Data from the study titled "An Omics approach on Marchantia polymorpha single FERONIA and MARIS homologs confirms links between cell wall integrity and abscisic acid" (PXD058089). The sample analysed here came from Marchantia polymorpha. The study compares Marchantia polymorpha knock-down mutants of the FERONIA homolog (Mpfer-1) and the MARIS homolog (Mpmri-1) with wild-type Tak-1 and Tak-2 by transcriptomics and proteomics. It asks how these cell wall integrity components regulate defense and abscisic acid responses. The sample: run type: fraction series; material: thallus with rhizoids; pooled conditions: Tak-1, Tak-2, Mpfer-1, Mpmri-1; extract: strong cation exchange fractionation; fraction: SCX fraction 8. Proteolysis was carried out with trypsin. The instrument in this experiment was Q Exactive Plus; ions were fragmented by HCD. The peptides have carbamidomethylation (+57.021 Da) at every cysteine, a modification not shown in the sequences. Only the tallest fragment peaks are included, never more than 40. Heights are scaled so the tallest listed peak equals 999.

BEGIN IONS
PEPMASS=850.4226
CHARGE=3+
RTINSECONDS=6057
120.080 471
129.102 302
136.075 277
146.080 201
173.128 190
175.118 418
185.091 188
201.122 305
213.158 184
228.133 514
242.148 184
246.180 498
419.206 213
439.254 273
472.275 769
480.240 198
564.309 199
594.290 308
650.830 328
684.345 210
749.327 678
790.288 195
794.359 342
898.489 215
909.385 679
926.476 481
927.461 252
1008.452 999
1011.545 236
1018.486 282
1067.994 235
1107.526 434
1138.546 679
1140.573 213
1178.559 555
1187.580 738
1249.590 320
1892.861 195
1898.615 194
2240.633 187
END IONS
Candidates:
* ILM[Oxidation]GM[Oxidation]GNPLLDIAAVVDDDFLER, probability 0.90
PTMs: oxidation on M3 and oxidation on M5 | Chemical formula: C111H181N27O37S2 | Mass error: -3.7 ppm | Cleavages seen: 10 of 22 | Species: Marchantia polymorpha | Order taken from the database: I1-N7, P8-D11, F20-E22
Explained peaks: 120.08 -> imm(F), 175.12 -> y(1), 242.15 -> int AAV, 439.25 -> int PLLD, 564.31 -> y(4), 749.33 -> b(7), 794.36 -> y(6), 909.39 -> y(7), 1008.45 -> y(8), 1107.53 -> y(9), 1178.56 -> y(10), 1187.58 -> b(11), 1249.59 -> y(11)